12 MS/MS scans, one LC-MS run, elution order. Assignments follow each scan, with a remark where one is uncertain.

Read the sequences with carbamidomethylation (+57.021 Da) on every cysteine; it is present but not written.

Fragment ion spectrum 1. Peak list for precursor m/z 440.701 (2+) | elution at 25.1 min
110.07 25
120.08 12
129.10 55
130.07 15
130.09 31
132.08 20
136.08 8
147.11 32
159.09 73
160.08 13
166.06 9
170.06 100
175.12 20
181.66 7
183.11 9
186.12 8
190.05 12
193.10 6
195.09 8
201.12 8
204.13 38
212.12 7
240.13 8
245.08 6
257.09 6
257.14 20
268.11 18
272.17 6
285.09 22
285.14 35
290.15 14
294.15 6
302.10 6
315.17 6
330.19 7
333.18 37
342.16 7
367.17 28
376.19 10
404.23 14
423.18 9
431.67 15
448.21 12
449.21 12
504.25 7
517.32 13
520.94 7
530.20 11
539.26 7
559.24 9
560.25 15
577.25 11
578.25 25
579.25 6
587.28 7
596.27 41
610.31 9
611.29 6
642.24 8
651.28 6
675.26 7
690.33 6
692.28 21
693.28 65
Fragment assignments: 147.11 y1 | 204.13 y2 | 376.19 y4 | 539.26 y5 | 596.27 y6 | 367.17 y7++ | 285.14 b2 | 342.16 b3 | 129.10 y1-H2O | 130.09 y1-NH3 | 186.12 y2-H2O | 578.25 y6-H2O | 579.25 y6-NH3 | 257.14 a2 | 110.07 immonium H | 120.08 immonium F | 136.08 immonium Y
Best hit: FHGYGDGK (confidence 0.99)
Modifications: none; Formula: C40H53N11O12; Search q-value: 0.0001; Measured neutral mass: 879.387 Da; Stretches of unproven order: G5-D6
Apparently also in the isolation window: WDEDGEK (2+), giving 333.18 y3 | 448.21 y4 | 577.25 y5 | 692.28 y6

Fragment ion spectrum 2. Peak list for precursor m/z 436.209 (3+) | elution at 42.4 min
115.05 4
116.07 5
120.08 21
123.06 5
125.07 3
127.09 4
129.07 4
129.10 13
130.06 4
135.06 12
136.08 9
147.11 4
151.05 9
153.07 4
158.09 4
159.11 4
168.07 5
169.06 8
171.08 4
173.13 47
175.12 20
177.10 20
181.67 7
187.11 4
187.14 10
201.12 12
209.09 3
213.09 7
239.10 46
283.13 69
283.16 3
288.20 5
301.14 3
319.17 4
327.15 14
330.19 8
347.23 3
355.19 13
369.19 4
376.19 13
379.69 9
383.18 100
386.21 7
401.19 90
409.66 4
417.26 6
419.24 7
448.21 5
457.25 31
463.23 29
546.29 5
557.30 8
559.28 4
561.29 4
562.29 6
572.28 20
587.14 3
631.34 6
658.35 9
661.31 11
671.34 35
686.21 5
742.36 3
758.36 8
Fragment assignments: 147.11 y1 | 347.23 y3 | 187.11 b2 | 129.10 y1-H2O | 159.11 a2
Best hit: VSTDAMM[Oxidation]AHLSK (confidence 0.50) / VSTDAM[Oxidation]MAHLSK (confidence 0.35)
Measured neutral mass: 1305.605 Da

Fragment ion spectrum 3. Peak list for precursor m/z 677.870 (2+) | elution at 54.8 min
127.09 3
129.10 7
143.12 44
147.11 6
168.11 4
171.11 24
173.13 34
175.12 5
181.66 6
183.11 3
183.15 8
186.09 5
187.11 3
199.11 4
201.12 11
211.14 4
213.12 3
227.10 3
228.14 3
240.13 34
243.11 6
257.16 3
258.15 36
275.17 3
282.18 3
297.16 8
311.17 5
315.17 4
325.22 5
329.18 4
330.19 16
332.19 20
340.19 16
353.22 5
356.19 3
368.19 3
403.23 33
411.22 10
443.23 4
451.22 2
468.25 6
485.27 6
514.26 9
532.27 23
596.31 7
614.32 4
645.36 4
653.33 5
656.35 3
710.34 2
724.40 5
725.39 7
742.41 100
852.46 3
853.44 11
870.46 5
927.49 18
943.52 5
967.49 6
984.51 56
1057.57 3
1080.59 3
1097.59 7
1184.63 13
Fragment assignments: 147.11 y1 | 275.17 y2 | 332.19 y3 | 403.23 y4 | 532.27 y5 | 645.36 y6 | 742.41 y7 | 927.49 y9 | 984.51 y10 | 1097.59 y11 | 1184.63 y12 | 171.11 b2 | 258.15 b3 | 485.27 b6 | 129.10 y1-H2O | 257.16 y2-H2O | 315.17 y3-NH3 | 514.26 y5-H2O | 724.40 y7-H2O | 725.39 y7-NH3 | 852.46 y8-H2O | 853.44 y8-NH3 | 967.49 y10-NH3 | 240.13 b3-H2O | 353.22 b4-H2O | 596.31 b7-NH3 | 143.12 a2 | 173.13 internal-SL-CO | 183.11 internal-SL-H2O | 183.15 internal-PI-CO | 186.09 internal-GQ | 187.11 internal-VS | 201.12 internal-SL | 211.14 internal-PI | 228.14 internal-LGG | 243.11 internal-GGQ | 340.19 internal-PIE | 356.19 internal-LGGQ | 411.22 internal-PIEA | 468.25 internal-QPIE
Best hit: AVSLGGQPIEAGQK (confidence 0.99)
Modifications: none; Formula: C58H99N17O20; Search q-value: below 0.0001; Measured neutral mass: 1353.725 Da; Stretches of unproven order: A1-V2

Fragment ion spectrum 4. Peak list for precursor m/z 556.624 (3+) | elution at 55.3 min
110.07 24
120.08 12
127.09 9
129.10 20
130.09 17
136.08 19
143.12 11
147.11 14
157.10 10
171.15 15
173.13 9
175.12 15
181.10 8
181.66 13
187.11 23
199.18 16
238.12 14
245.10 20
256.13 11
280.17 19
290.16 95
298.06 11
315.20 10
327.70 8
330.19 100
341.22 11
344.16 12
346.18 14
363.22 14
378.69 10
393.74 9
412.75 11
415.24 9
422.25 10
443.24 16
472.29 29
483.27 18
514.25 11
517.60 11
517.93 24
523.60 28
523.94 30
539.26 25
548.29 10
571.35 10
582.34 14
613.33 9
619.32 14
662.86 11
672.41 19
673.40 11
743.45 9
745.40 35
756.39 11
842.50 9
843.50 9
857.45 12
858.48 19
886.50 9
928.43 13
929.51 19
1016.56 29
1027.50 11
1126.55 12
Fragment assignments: 147.11 y1 | 548.29 y4 | 619.32 y5 | 756.39 y6 | 378.69 y6++ | 928.43 y8 | 1027.50 y9 | 514.25 y9++ | 1126.55 y10 | 613.33 y11++ | 662.86 y12++ | 523.60 y14+++ | 344.16 b3 | 443.24 b4 | 129.10 y1-H2O | 130.09 y1-NH3 | 280.17 b3-CH4SO | 110.07 immonium H | 136.08 immonium Y | 523.94 y14+++ 13C
Best hit: VPM[Oxidation]VVVVGDHATYHK (confidence 0.99)
Modifications: oxidation on M3; Formula: C75H118N20O21S; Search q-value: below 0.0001; Measured neutral mass: 1666.850 Da; Stretches of unproven order: P2-M3, G8-D9, T12-H14

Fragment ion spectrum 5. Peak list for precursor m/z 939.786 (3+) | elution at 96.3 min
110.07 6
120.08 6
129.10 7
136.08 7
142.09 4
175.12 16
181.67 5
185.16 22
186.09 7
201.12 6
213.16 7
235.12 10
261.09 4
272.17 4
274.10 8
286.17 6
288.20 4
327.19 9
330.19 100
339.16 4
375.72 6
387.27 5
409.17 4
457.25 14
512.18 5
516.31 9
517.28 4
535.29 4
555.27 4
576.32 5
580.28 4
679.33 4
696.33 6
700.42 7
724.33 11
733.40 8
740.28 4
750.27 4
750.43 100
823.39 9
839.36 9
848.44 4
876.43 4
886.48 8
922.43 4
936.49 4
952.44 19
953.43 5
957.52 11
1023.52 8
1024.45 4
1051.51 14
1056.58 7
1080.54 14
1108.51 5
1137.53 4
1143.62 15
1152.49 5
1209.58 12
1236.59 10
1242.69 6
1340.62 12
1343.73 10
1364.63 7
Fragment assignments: 175.12 y1 | 288.20 y2 | 387.27 y3 | 516.31 y4 | 327.19 y5++ | 750.43 y6 | 375.72 y6++ | 936.49 y8 | 1023.52 y9 | 1080.54 y10 | 1209.58 y11 | 1340.62 y12 | 213.16 b2 | 724.33 b7 | 823.39 b8 | 952.44 b9 | 1051.51 b10 | 1108.51 b11 | 1236.59 b12 | 1364.63 b13 | 733.40 y6-NH3 | 185.16 a2 | 696.33 a7 | 186.09 internal-GQ | 201.12 internal-LS | 235.12 internal-PH | 261.09 internal-ME | 274.10 internal-EGS | 576.32 internal-PHEVL | 110.07 immonium H
Best hit: VLSDGDHVEVGQQLMEGSADPHEVLR (confidence 0.99)
Modifications: none; Formula: C118H189N35O43S; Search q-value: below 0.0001; Measured neutral mass: 2816.336 Da; Stretches of unproven order: V1-L2, S3-H7, A19-D20

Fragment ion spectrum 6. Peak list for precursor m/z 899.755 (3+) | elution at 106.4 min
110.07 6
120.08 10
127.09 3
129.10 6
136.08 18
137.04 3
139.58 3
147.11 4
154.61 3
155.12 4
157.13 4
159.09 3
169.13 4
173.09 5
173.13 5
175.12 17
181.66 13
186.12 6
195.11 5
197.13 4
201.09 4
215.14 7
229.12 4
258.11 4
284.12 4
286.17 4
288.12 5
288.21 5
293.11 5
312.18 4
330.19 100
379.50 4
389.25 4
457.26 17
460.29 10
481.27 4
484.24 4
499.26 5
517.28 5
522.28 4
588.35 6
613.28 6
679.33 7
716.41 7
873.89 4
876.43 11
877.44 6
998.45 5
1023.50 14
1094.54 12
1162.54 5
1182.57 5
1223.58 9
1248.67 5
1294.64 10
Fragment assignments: 175.12 y1 | 288.21 y2 | 389.25 y3 | 460.29 y4 | 588.35 y5 | 716.41 y6 | 876.43 y7 | 1023.50 y8 | 1094.54 y9 | 1223.58 y10 | 1294.64 y11 | 173.09 b2 | 288.12 b3 | 484.24 b5 | 613.28 b6 | 998.45 b10 | 186.12 y3-H2O++ | 286.17 y5-NH3++ | 284.12 internal-ADP | 120.08 immonium F | 136.08 immonium Y
Best hit: TADPVEGEQAYELAEAFCQQATLR (confidence 0.99)
Modifications: only the fixed ones; Formula: C115H177N31O42S; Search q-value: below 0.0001; Measured neutral mass: 2696.243 Da; Stretches of unproven order: T1-A2, P4-V5, G7-A10, Y11-L13

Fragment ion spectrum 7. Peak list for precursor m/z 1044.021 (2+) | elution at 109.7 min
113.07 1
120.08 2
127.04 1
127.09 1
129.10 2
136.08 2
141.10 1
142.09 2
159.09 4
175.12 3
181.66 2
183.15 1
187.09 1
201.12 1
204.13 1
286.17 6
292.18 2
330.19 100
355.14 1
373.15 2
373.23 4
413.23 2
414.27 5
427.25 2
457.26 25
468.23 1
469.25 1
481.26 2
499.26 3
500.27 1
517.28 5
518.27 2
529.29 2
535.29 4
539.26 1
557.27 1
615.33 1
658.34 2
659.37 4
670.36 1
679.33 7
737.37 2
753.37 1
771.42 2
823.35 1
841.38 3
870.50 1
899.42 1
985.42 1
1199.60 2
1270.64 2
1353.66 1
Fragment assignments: 204.13 y2 | 414.27 y4 | 529.29 y5 | 658.34 y6 | 771.42 y7 | 870.50 y8 | 1199.60 y11 | 1270.64 y12 | 373.15 b3 | 557.27 b5 | 670.36 b6 | 129.10 y1-H2O | 355.14 b3-H2O | 468.23 b4-H2O | 539.26 b5-H2O | 159.09 immonium W
Best hit: EGWLALM[Oxidation]ADDVVIEDPIGK (confidence 0.90)
Modifications: oxidation on M7; Formula: C93H147N21O31S; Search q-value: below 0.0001; Measured neutral mass: 2086.027 Da; Stretches of unproven order: E1-W3, L4-A5, D9-V11, P16-I17, G18-K19

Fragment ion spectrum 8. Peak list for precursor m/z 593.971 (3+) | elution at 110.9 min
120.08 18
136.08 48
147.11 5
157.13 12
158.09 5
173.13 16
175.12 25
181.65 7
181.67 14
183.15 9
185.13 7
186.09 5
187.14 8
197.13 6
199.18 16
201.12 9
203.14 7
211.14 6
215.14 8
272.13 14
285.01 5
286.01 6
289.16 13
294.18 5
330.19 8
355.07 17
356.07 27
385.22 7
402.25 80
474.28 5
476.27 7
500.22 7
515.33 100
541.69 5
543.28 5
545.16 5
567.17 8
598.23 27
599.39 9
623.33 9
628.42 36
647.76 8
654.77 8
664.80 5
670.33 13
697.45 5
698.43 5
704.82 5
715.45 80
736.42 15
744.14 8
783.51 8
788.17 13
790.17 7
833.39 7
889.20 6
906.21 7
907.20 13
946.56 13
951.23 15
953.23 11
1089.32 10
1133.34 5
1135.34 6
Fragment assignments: 175.12 y1 | 476.27 y4 | 623.33 y5 | 736.42 y6 | 543.28 b6 | 158.09 y1-NH3 | 120.08 immonium F
Best hit: TGDLGVISDGELFIMGR (confidence 0.90)
Modifications: none; Formula: C77H126N20O26S; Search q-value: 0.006; Measured neutral mass: 1778.891 Da; Stretches of unproven order: T1-V6, I7-E11, I14-G16

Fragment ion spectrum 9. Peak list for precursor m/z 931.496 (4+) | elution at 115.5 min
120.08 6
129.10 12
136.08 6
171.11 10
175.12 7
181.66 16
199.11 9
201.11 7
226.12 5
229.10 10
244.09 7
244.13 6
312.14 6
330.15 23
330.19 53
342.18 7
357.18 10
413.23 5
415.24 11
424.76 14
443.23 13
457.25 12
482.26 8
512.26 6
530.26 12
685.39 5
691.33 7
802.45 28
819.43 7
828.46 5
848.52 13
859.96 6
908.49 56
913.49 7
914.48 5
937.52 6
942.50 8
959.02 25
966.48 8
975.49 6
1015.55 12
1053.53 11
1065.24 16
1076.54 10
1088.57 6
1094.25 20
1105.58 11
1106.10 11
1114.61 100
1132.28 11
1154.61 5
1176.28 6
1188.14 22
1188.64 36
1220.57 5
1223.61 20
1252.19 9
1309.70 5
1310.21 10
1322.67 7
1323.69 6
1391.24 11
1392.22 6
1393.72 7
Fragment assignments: 175.12 y1 | 848.52 y7 | 424.76 y7++ | 802.45 y15++ | 859.96 y16++ | 908.49 y17++ | 959.02 y18++ | 1015.55 y19++ | 1114.61 y21++ | 1188.14 y22++ | 1252.19 y23++ | 1309.70 y24++ | 1391.24 y25++ | 1065.24 y29+++ | 1094.25 y30+++ | 199.11 b2 | 330.15 b3 | 443.23 b4 | 530.26 b5 | 942.50 b9 | 1106.10 y21-NH3++ | 312.14 b3-H2O | 512.26 b5-H2O | 171.11 a2 | 415.24 a4 | 201.11 internal-PM-CO | 229.10 internal-PM | 244.13 internal-DK | 342.18 internal-PMI | 691.33 internal-PTTIYD | 120.08 immonium F | 136.08 immonium Y | 1188.64 y22++ 13C | 1310.21 y24++ 13C
Best hit: TPMISPTTIYDKFPTLTPDQAAGVITDAIVHRPR (confidence 0.90)
Modifications: none; Formula: C167H268N44O50S; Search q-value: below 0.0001; Measured neutral mass: 3721.955 Da; Stretches of unproven order: T1-P2, P6-I9, P14-T15, Q20-D27, A28-P33
Apparently also in the isolation window: ENLLAVFTANCEILAGK (2+), giving 244.09 b2 | 357.18 b3 | 975.49 y9 | 1076.54 y10 | 1223.61 y11 | 1322.67 y12 | 1393.72 y13

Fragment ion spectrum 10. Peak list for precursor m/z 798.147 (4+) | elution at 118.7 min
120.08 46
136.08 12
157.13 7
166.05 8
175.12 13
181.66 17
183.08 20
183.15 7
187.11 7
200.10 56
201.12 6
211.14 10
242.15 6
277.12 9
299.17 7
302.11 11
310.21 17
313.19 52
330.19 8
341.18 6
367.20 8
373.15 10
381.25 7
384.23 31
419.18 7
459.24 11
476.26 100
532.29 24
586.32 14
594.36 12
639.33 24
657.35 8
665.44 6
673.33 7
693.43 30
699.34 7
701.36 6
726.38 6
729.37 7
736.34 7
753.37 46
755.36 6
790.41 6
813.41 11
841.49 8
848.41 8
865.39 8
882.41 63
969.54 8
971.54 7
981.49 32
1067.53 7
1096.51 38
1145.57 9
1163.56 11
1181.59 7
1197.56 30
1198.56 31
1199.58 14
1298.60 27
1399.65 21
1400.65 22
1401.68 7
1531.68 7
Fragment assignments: 175.12 y1 | 476.26 y4 | 639.33 y5 | 753.37 y6 | 882.41 y7 | 981.49 y8 | 1096.51 y9 | 1197.56 y10 | 1298.60 y11 | 1399.65 y12 | 200.10 b2 | 313.19 b3 | 384.23 b4 | 594.36 b6 | 693.43 b7 | 969.54 b9 | 459.24 y4-NH3 | 736.34 y6-NH3 | 865.39 y7-NH3 | 183.08 b2-NH3 | 367.20 b4-NH3 | 183.15 internal-PL-CO | 211.14 internal-PL | 242.15 internal-QL | 277.12 internal-FE | 299.17 internal-GGAL | 310.21 internal-PLV | 381.25 internal-APLV | 419.18 internal-TTTD | 586.32 internal-PLVFE | 120.08 immonium F | 136.08 immonium Y | 1198.56 y10 13C | 1400.65 y12 13C
Best hit: AQLAPLVFEGTSFGGALMTTTDVENYPGFR (confidence 0.99)
Modifications: none; Formula: C144H217N35O45S; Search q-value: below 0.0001; Measured neutral mass: 3188.559 Da; Stretches of unproven order: A1-Q2, P5-L6, F8-E9, G10-M18, P27-F29

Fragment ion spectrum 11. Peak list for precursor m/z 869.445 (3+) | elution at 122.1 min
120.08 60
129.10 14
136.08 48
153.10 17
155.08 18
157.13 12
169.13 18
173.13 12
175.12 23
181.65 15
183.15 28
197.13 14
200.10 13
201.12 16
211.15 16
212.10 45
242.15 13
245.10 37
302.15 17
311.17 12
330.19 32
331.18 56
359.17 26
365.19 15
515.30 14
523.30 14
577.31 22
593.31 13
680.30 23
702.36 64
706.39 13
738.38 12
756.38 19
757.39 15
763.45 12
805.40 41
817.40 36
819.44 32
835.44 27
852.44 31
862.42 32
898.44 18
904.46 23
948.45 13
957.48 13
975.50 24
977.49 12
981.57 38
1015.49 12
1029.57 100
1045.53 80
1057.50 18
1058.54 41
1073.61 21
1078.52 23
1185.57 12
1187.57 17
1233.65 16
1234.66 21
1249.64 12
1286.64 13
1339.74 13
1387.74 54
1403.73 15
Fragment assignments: 175.12 y1 | 577.31 y5 | 819.44 y7 | 1029.57 y9 | 515.30 y9++ | 1233.65 y11 | 1387.74 y13 | 302.15 b3 | 805.40 b8 | 904.46 b9 | 975.50 b10 | 957.48 b10-H2O | 212.10 internal-PGG | 242.15 internal-AVA | 359.17 internal-PGGF | 120.08 immonium F | 1234.66 y11 13C
Best hit: MGIIDFGAVAPM[Oxidation]PGGFPIELGMTIR (confidence 0.80) / MGIIDFGAVAPMPGGFPIELGM[Oxidation]TIR (confidence 0.10)
Measured neutral mass: 2605.313 Da

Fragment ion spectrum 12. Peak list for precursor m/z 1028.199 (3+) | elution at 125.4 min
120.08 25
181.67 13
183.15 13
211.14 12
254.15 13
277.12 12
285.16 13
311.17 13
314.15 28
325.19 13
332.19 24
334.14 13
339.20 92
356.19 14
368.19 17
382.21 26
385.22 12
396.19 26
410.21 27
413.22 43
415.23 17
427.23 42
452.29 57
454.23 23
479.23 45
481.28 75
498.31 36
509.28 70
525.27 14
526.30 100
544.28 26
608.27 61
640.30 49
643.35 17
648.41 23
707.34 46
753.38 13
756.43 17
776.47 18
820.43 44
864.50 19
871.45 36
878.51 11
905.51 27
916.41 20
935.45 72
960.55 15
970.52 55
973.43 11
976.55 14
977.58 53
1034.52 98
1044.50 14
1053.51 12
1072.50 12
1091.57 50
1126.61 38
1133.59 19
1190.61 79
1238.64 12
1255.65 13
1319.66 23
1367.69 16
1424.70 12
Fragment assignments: 332.19 y3 | 479.23 y4 | 608.27 y5 | 707.34 y6 | 820.43 y7 | 935.45 y8 | 1034.52 y9 | 1133.59 y10 | 1190.61 y11 | 1319.66 y12 | 1053.51 y20++ | 356.19 b4 | 427.23 b5 | 526.30 b6 | 864.50 b9 | 977.58 b10 | 415.23 y4-CH4SO | 544.28 y5-CH4SO | 643.35 y6-CH4SO | 756.43 y7-CH4SO | 871.45 y8-CH4SO | 970.52 y9-CH4SO | 1126.61 y11-CH4SO | 1044.50 y20-H2O++ | 410.21 b5-NH3 | 509.28 b6-NH3 | 960.55 b10-NH3 | 498.31 a6 | 183.15 internal-PI-CO | 211.14 internal-PI | 254.15 internal-PVG | 277.12 internal-FE | 285.16 internal-NAV | 314.15 internal-GANA | 325.19 internal-PVGA | 334.14 internal-ADF | 339.20 internal-PIQ | 382.21 internal-NAVP | 452.29 internal-PIQL | 454.23 internal-PVGAE | 525.27 internal-PVGAEA | 648.41 internal-PIQLPV | 120.08 immonium F
Best hit: LGANAVPIQLPVGAEADFEGVVDLVEM[Oxidation]NAK (confidence 0.99)
Modifications: oxidation on M27; Formula: C136H220N34O45S; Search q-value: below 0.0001; Measured neutral mass: 3081.575 Da; Stretches of unproven order: L1-N4, P7-Q9, P11-F18, N28-K30

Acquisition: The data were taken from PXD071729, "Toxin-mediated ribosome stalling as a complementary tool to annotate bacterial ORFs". Species of origin: Mycobacterium tuberculosis H37Rv. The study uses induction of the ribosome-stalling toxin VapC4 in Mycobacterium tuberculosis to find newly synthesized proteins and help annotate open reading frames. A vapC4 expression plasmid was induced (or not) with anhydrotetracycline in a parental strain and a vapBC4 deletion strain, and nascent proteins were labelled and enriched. Proteolysis: trypsin. Instrument of acquisition: Orbitrap Eclipse.